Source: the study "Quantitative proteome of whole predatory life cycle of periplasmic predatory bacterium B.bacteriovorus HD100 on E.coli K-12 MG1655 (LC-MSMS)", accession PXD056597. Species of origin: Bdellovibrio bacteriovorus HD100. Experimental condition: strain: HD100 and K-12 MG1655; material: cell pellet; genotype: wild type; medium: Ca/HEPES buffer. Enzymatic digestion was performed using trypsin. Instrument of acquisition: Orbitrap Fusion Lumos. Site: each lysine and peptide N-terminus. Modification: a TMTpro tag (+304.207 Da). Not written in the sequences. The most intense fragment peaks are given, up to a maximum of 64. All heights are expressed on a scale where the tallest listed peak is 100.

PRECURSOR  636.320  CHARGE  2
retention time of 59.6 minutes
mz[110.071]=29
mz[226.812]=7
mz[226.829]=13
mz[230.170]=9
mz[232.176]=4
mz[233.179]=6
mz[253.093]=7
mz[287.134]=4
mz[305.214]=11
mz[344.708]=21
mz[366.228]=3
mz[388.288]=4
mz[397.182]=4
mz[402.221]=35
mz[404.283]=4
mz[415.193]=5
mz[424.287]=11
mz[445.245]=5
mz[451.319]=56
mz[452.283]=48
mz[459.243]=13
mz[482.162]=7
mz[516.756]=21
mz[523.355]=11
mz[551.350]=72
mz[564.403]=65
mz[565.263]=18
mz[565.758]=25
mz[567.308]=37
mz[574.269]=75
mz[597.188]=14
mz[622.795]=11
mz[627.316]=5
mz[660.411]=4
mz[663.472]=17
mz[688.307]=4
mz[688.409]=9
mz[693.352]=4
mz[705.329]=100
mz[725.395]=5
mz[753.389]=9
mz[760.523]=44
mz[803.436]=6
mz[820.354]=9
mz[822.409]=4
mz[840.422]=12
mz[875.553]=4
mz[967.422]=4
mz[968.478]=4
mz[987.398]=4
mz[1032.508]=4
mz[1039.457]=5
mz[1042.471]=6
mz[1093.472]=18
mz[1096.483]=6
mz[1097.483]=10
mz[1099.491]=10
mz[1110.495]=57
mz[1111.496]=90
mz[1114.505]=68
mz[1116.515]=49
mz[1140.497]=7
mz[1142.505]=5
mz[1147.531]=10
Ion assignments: y5 705.329, y6 820.354, b1 452.283, b2 567.308, b3 753.389, b4 840.422, b5 968.478, y2-NH3 287.134, y3-NH3 415.193, y5-NH3 688.307, b4-H2O 822.409, a1 424.287, a3 725.395, parent-H2O++ 627.316, tag ion 305.214
Interpretation: FDWSQER
Estimated probability: 0.98
Mods: only the fixed ones
Explained intensity: 21%
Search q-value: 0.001
Protein: YusX protein (yusX, Q6MHE7)
Protein positions: 144-150
Species: Bdellovibrio bacteriovorus
Order not shown by the fragments: E6-R7
Probably mixed in: FVHDNDDPVLK [z=3] - y1 451.319, b2 551.350, y2 564.403, y3 663.472, b3 688.409, y4 760.523, b4 803.436, y5 875.553, b6 1032.508, b7 1147.531